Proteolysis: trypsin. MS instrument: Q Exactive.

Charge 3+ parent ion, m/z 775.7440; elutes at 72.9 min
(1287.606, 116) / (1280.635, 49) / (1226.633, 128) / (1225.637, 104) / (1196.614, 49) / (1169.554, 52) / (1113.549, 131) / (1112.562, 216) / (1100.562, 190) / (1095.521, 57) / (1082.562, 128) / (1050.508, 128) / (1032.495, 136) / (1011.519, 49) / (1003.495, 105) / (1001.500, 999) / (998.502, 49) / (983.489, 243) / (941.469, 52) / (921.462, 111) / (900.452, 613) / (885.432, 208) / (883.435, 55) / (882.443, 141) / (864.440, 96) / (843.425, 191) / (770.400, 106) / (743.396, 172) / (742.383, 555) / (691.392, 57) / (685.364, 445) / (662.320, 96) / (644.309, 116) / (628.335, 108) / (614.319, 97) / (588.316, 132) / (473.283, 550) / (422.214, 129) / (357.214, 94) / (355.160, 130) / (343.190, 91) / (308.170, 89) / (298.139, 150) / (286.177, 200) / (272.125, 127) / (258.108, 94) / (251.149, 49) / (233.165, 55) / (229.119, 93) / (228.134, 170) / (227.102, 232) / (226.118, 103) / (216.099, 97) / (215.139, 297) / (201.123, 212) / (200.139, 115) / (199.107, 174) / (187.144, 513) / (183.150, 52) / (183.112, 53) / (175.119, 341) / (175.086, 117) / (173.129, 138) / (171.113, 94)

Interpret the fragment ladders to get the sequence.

Converting the precursor at m/z 775.7440 (3+) to neutral mass gives 2324.210 Da.

The y ions, taken from the C-terminus, build up from water plus a proton (19.018):
y1 175.119: +156.101 = R
y? 473.283: +298.164 = a gap, not read here
y? 588.316: +115.033 = D
y? 685.364: +97.048 = P
y? 742.383: +57.019 = G
y? 843.425: +101.042 = T
y? 900.452: +57.027 = G
y? 1001.500: +101.048 = T
y? 1100.562: +99.062 = V
MH+ - last y ion: 1224.66 = a gap, not read here

b ions read from the N-terminal end; the starting point is a proton (1.007):
b2 215.139: +214.132 = a gap that may be L/I + T (this step gives no order)
b3 286.177: +71.038 = A
b4 357.214: +71.037 = A
b6 614.319: +257.105 = a gap that may be A + W, or E + Q (this step gives no order)
b8 770.400: +156.081 = a gap that may be G + V (this step gives no order)
b9 885.432: +115.032 = D
b10 998.502: +113.070 = L/I
b11 1112.562: +114.060 = N
b12 1225.637: +113.075 = L/I

Result: <gap 214.132>AA<gap 257.105><gap 156.081>DLNLVTGTGPD<gap 298.164>R, incomplete where a mass is shown. I and L are not distinguished.

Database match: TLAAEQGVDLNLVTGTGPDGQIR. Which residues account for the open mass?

214.132 = TL (calculated 214.132)
257.105 = EQ (calculated 257.101)
156.081 = GV (calculated 156.090)
298.164 = GQI (calculated 298.164)
Calculated mass 2324.197 Da; observed 2324.210 Da.

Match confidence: 90%
Fragment assignments: 173.129 -> internal-VT-CO, 175.119 -> y1, 183.112 -> internal-VT-H2O, 187.144 -> a2, 200.139 -> internal-LN-CO, 201.123 -> internal-VT, 215.139 -> b2, 216.099 -> internal-GTG, 228.134 -> internal-LN, 229.119 -> internal-DL, 258.108 -> internal-EQ, 272.125 -> internal-AAE, 286.177 -> b3, 343.190 -> y6(2+), 357.214 -> b4, 422.214 -> y8(2+), 473.283 -> y4, 588.316 -> y5, 614.319 -> b6, 685.364 -> y6, 742.383 -> y7, 770.400 -> b8, 843.425 -> y8, 882.443 -> y9-H2O, 883.435 -> y9-NH3, 885.432 -> b9, 900.452 -> y9, 983.489 -> y10-H2O, 998.502 -> b10, 1001.500 -> y10, 1011.519 -> y20-H2O(2+), 1082.562 -> y11-H2O, 1095.521 -> b11-NH3, 1100.562 -> y11, 1112.562 -> b11, 1196.614 -> y12-NH3, 1225.637 -> b12, 1226.633 -> b12 13C